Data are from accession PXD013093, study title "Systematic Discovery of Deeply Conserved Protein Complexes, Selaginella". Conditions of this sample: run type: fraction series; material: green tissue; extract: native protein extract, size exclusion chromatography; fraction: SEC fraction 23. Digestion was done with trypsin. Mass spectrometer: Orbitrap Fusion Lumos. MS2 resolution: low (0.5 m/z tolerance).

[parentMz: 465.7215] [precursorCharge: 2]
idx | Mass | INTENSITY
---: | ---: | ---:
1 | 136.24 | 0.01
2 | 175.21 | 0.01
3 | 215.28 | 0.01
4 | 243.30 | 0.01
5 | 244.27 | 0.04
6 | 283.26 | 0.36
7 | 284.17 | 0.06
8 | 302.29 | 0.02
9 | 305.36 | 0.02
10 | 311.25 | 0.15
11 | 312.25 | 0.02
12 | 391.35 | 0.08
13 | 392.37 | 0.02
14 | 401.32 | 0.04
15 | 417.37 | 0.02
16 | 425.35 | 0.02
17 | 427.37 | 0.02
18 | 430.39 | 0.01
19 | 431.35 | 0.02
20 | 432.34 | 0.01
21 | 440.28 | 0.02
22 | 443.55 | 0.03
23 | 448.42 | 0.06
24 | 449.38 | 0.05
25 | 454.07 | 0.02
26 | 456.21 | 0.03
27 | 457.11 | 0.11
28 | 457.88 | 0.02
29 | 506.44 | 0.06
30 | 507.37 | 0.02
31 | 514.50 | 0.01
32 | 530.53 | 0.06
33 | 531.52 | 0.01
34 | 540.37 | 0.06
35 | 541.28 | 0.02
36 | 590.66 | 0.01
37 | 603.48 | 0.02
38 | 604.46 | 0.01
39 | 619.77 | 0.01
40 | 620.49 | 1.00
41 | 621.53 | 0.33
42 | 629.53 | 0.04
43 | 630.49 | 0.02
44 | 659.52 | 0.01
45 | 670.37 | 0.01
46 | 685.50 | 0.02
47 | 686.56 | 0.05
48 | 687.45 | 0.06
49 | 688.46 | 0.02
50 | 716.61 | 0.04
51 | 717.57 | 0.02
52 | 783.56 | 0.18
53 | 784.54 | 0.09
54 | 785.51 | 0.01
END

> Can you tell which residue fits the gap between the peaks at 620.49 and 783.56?
gap=163.07; residue=tyrosine (Y); residue mass=163.06

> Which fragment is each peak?
244.27 y2 | 391.35 y3 | 506.44 y4 | 620.49 y5 | 783.56 y6 | 311.25 b2 | 425.35 b3 | 540.37 b4 | 687.45 b5 | 784.54 b6 | 603.48 y5-NH3 | 283.26 a2 | 457.11 prec-H2O 2+ | 507.37 y4 M+1 | 541.28 b4 M+1 | 604.46 y5-NH3 M+1 | 621.53 y5 M+1 | 688.46 b5 M+1 | 785.51 b6 M+1

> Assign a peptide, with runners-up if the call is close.
FYNDFPK, probability 99%

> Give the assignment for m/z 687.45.
Ion: b5. m/z: 687.45. Corresponds to the first 5 residues (FYNDF), charge 1+.

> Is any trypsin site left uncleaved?
Missed sites: 0.